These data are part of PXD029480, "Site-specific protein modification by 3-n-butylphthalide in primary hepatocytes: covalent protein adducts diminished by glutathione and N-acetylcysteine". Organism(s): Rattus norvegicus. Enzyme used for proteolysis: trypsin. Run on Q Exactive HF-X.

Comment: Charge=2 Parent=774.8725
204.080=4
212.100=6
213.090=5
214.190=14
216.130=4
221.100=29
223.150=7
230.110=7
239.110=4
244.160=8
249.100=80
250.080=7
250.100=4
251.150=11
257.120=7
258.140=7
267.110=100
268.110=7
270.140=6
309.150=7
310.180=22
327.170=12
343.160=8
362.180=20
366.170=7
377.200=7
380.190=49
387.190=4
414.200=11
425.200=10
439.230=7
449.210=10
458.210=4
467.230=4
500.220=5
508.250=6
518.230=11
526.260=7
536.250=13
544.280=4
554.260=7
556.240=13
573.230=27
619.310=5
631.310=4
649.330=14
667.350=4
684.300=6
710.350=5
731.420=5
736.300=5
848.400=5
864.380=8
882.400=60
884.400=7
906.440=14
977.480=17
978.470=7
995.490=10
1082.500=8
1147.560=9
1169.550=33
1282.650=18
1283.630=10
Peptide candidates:
- EHLSSLPTQMDYK (confidence 99%)
PTMs: none
Mass error: +0.9 ppm
Explained intensity: 69%
Bond coverage: 10 of 12
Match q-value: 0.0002
From protein: Signal peptidase complex subunit 1 (Spcs1, D3ZFK5)
Position in protein: 63-75
Neutral mass: 1547.730 Da
Specificity: one end was not made by the enzyme
Marked peaks:
* 310.180 = y2 +YK
* 425.200 = y3 +D
* 556.240 = y4 +M
* 684.300 = y5 +Q
* 882.400 = y7 +PT
* 995.490 = y8 +L
* 1082.500 = y9 +S
* 1169.550 = y10 +S
* 1282.650 = y11 +L
* 710.350 = y12++ +H
* 267.110 = b2 +EH
* 380.190 = b3 +L
* 467.230 = b4 +S
* 554.260 = b5 +S
* 667.350 = b6 +L
* 864.380 = y7-H2O
* 977.480 = y8-H2O
* 978.470 = y8-NH3
* 249.100 = b2-H2O
* 362.180 = b3-H2O
* 449.210 = b4-H2O
* 536.250 = b5-H2O
* 649.330 = b6-H2O
* 239.110 = a2
* 439.230 = a4
* 526.260 = a5
* 251.150 = int. HL
* 458.210 = int. PTQM
* 573.230 = int. PTQMD
* 736.300 = int. PTQMDY